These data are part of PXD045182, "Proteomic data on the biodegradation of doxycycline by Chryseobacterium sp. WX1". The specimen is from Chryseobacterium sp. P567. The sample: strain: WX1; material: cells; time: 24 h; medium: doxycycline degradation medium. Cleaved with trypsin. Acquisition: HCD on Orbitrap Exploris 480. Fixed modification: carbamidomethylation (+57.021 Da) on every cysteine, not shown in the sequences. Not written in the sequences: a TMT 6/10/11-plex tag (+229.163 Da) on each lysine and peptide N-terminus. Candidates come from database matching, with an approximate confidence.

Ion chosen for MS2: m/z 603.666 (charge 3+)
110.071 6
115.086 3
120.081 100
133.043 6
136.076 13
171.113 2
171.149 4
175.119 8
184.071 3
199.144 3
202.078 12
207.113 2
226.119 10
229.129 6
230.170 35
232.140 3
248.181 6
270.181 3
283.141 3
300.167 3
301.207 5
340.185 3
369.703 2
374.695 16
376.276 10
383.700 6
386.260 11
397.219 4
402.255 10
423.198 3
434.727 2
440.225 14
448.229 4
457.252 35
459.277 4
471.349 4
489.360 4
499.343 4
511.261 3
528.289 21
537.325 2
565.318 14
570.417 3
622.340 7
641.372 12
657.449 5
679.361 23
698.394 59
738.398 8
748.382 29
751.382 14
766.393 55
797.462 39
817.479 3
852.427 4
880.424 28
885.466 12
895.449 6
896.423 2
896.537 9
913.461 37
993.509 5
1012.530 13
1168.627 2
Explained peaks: 175.119 -> y1; 232.140 -> y2; 457.252 -> y4; 229.129 -> y4(2+); 528.289 -> y5; 641.372 -> y6; 698.394 -> y7; 797.462 -> y8; 896.537 -> y9; 301.207 -> b1; 402.255 -> b2; 565.318 -> b3; 679.361 -> b4; 766.393 -> b5; 913.461 -> b6; 1012.530 -> b7; 1168.627 -> b9; 440.225 -> y4-NH3; 511.261 -> y5-NH3; 748.382 -> b5-H2O; 895.449 -> b6-H2O; 537.325 -> a3; 738.398 -> a5; 885.466 -> a6; 171.113 -> internal-GL; 171.149 -> internal-VV-CO; 199.144 -> internal-VV; 226.119 -> internal-PQ; 270.181 -> internal-VGL; 283.141 -> internal-PQG; 120.081 -> imm(F); 136.076 -> imm(Y); 230.170 -> intact tag
Potential peptides: {"ATYNSFVVGLAPQGR": 0.99}
Calculated monoisotopic mass: 1807.9784 Da
Share of listed intensity explained: 76%
Bond coverage: 13 of 14
Source protein: DUF2931 family protein (EU348_04375, A0A411DJF2)
Measured neutral mass: 1807.976 Da
Order not fixed by the main ion series: P12-Q13